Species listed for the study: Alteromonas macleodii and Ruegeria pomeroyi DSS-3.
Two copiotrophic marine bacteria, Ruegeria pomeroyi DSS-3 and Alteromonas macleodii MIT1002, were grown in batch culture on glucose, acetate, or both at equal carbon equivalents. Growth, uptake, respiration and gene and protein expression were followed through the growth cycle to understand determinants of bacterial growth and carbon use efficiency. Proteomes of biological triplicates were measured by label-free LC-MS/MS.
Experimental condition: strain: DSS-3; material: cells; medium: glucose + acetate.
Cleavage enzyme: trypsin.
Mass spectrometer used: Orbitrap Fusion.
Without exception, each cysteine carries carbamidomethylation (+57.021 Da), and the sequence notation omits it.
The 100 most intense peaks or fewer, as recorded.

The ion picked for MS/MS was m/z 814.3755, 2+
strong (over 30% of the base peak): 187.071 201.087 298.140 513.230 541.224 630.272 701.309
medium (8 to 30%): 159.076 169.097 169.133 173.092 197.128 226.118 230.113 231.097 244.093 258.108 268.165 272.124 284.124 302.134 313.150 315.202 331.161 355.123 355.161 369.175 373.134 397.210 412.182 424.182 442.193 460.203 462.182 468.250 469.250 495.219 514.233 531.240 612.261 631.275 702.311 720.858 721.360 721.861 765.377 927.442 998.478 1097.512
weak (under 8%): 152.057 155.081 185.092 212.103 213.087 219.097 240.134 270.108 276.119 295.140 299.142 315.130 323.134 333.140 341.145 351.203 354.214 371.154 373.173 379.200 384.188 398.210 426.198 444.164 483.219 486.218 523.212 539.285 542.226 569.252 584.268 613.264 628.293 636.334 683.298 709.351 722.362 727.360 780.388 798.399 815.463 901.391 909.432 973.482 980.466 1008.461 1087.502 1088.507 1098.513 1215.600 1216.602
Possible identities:
1. SAATEAPVAEAPAEGGEA: 99%
Calculated monoisotopic mass: 1626.7373 Da
Mass error: -0.5 ppm
Backbone bonds with an ion: 14 of 17
From protein: Large ribosomal subunit protein uL3 (rplC, Q5LLU6)
Precursor neutral mass: 1626.736 Da
Stretches of unproven order: S1-A2, P12-A13, E17-A18
Ions assigned:
- 155.08: int AT-H2O
- 159.08: b2
- 169.10: int AP
- 169.13: int PV-CO
- 173.09: int AT
- 187.07: int EG
- 197.13: int PV
- 201.09: y2-H2O
- 212.10: b3-H2O
- 213.09: int TE-H2O
- 219.10: y2
- 230.11: b3
- 231.10: int TE
- 240.13: int APA
- 244.09: int EGG
- 258.11: y3-H2O
- 268.17: int APV
- 272.12: int AEA
- 276.12: y3
- 284.12: int ATE-H2O
- 298.14: int EAP
- 299.14: int EAP isotope
- 302.13: int ATE
- 313.15: b4-H2O
- 315.13: y4-H2O
- 331.16: b4
- 333.14: y4
- 355.16: int PAEG
- 369.18: int AEAP
- 373.13: int EGGE
- 373.17: int AATE
- 397.21: int EAPV
- 398.21: int EAPV isotope
- 412.18: int PAEGG
- 442.19: b5-H2O
- 460.20: b5
- 462.18: y5
- 513.23: b6-H2O
- 514.23: b6-H2O isotope
- 531.24: b6
- 541.22: int PAEGGE
- 542.23: int PAEGGE isotope
- 612.26: y7-H2O
- 613.26: y7-H2O isotope
- 628.29: b7
- 630.27: y7
- 631.28: y7 isotope
- 683.30: y8-H2O
- 701.31: y8
- 702.31: y8 isotope
- 709.35: b8-H2O
- 727.36: b8
- 780.39: b9-H2O
- 798.40: b9
- 901.39: y10
- 909.43: b10-H2O
- 927.44: b10
- 980.47: b11-H2O
- 998.48: b11
- 1097.51: y12
- 1098.51: y12 isotope